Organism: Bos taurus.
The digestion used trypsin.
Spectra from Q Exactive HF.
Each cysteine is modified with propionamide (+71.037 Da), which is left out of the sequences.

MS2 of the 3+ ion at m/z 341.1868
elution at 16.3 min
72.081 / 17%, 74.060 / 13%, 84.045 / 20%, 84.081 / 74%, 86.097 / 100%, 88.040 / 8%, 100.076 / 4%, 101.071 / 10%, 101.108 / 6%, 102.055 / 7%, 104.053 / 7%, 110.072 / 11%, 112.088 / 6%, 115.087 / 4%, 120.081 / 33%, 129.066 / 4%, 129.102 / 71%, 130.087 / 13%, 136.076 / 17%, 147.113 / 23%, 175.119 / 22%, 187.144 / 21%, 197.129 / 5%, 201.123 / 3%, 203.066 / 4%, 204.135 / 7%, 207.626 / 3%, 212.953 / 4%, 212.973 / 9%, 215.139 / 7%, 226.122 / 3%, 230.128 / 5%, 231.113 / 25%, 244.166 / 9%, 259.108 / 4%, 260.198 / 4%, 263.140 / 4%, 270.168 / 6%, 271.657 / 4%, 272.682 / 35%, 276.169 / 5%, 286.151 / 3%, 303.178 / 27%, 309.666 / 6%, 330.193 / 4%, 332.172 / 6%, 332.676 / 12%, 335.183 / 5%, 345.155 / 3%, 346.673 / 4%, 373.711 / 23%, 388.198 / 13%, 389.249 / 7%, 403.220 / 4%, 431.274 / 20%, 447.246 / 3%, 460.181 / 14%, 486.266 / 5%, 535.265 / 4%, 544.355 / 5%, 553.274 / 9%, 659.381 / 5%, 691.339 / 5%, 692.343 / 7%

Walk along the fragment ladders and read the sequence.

The neutral mass of the precursor (m/z 341.1868, 3+) is 1020.539 Da.

y ions in order from the C-terminus, measured from water plus a proton (19.018):
y1 175.119: +156.101 = R
y2 303.178: +128.059 = Q
y3 431.274: +128.096 = K
y4 544.355: +113.081 = L/I
y5 659.381: +115.026 = D
Going from the last y ion to the whole peptide (MH+): 362.16 = an unread stretch

That gives {362.16}DLKQR; these steps do not settle the rest. I and L are not distinguished.

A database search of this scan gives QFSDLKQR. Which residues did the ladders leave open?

QFS weighs 362.159, for the gap of 362.16.
Calculated mass 1020.535 Da; observed 1020.539 Da.

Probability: 99%
Fragment annotation: 175.119: y1, 303.178: y2, 431.274: y3, 544.355: y4, 272.682: y4 2+, 659.381: y5, 330.193: y5 2+, 373.711: y6 2+, 447.246: y7 2+, 286.151: y2-NH3, 207.626: y3-NH3 2+, 259.108: b2-NH3, 345.155: b3-H2O, 460.181: b4-H2O, 101.071: a1, 335.183: precursor-H2O 3+, 84.045: imm Q-NH3, 84.081: imm K-NH3, 86.097: imm L/I, 88.040: imm D, 101.108: imm K, 112.088: imm R-NH3, 120.081: imm F